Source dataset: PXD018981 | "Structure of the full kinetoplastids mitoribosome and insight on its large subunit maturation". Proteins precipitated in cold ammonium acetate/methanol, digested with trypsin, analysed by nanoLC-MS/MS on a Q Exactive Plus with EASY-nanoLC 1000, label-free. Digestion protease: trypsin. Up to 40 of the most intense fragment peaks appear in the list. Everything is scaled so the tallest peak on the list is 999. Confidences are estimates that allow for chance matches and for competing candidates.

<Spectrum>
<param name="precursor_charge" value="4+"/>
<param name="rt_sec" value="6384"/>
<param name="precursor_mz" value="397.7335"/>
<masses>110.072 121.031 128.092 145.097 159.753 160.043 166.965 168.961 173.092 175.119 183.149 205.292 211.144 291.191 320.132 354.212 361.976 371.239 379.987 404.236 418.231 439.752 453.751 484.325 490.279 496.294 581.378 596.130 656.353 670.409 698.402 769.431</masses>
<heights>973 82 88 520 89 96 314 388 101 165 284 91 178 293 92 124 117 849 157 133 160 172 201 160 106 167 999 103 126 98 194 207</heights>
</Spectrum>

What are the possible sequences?
TAWRELLHPLPVR (99%)

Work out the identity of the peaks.
175.119 [y1 +R], 371.239 [y3 +PV], 484.325 [y4 +L], 581.378 [y5 +P], 291.191 [y5++], 496.294 [y12+++], 173.092 [b2 +TA], 354.212 [y3-NH3], 698.402 [b12-H2O++], 145.097 [a2], 183.149 [internal PL-CO], 211.144 [internal PL], 110.072 [imm. H]

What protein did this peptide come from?
Uncharacterized protein (C3747_26g241, A0A2V2X530, Trypanosoma cruzi), residues 13 to 25 (other genes whose proteins hold it: 1).

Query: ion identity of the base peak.
m/z 581.378 is assigned as y5, that is, the last 5 residues (PLPVR), charge 1+.

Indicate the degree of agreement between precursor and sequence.
Error +0.2 ppm vs. calculated m/z 397.7334.

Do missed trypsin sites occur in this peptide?
The enzyme failed to cut after R4, giving a count of 1.